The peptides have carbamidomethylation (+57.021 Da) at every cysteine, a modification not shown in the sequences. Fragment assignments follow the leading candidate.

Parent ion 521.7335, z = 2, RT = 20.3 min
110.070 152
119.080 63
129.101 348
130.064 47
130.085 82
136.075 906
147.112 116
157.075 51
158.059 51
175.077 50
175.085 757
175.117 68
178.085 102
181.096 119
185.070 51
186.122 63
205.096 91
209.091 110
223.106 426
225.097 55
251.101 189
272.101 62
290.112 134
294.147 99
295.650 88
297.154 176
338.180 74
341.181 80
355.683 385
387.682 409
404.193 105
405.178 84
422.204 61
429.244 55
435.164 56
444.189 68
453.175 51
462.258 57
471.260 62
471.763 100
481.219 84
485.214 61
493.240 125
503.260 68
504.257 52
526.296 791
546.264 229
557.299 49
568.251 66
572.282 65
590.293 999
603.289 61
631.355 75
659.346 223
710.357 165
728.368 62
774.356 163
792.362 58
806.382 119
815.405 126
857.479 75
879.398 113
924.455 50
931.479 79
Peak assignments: 147.112 is y1 +K; 294.147 is y2 +M(+15.99); 422.204 is y3 +Q; 493.240 is y4 +A; 590.293 is y5 +P; 295.650 is y5(2+); 792.362 is y6 +W(+15.99); 879.398 is y7 +S; 251.101 is b2 +YS; 453.175 is b3 +W(+15.99); 129.101 is y1-H2O; 130.085 is y1-NH3; 404.193 is y3-H2O; 405.178 is y3-NH3; 429.244 is y4-CH4SO; 526.296 is y5-CH4SO; 728.368 is y6-CH4SO; 815.405 is y7-CH4SO; 435.164 is b3-H2O; 223.106 is a2; 297.154 is PAQ internal; 444.189 is PAQM(+15.99) internal; 136.075 is Y immonium
Sequence: YSW(+15.99)PAQM(+15.99)K
Confidence: high, 90%
Other possibilities: none found
Formula: C47H67N11O14S | Calculated monoisotopic mass: 1041.4590 Da | Precursor mass error: -6.2 ppm | Bond coverage: 7 of 7 | Organism: Flavobacterium johnsoniae | Measured neutral mass: 1041.452 Da

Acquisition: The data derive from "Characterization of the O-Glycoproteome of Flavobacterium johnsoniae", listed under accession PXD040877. Taxonomy: Flavobacterium johnsoniae UW101. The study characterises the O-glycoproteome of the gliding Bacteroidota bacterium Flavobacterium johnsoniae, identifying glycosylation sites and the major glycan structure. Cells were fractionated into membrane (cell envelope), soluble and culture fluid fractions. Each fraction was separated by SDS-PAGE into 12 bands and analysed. Recorded for this sample: strain: UW101; material: soluble fraction; extract: SDS-PAGE gel bands, trypsin digest. Proteins were digested with trypsin. The spectra were recorded on Orbitrap Fusion Lumos.